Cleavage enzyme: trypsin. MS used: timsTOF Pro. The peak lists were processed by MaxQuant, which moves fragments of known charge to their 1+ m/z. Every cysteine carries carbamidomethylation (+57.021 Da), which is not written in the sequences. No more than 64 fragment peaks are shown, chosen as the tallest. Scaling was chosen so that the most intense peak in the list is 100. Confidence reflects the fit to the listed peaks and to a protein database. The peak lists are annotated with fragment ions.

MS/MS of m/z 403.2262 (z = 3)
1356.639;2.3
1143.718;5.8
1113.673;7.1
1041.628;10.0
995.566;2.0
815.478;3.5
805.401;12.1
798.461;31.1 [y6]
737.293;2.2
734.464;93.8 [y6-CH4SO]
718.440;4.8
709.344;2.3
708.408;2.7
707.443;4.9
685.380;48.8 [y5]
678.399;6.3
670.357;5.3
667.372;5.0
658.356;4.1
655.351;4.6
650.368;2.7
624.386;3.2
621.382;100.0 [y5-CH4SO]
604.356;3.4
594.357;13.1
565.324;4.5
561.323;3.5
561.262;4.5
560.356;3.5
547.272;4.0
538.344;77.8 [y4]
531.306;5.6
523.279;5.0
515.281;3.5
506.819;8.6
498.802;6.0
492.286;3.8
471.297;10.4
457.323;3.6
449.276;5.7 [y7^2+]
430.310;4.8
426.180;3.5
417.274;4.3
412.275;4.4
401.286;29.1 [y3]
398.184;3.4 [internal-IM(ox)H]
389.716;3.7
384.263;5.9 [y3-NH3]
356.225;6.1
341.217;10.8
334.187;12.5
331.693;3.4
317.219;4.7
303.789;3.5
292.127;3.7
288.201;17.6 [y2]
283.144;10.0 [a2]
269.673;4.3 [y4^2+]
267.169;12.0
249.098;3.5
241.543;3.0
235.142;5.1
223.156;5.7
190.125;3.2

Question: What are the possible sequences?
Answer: FYVIM(ox)HILR
Conf.: 99%
Competing matches: none

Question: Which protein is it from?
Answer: SKA complex subunit 1 (Ska1, Q9CPV1), residues 227 to 235.

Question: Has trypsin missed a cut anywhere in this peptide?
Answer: Count: 0.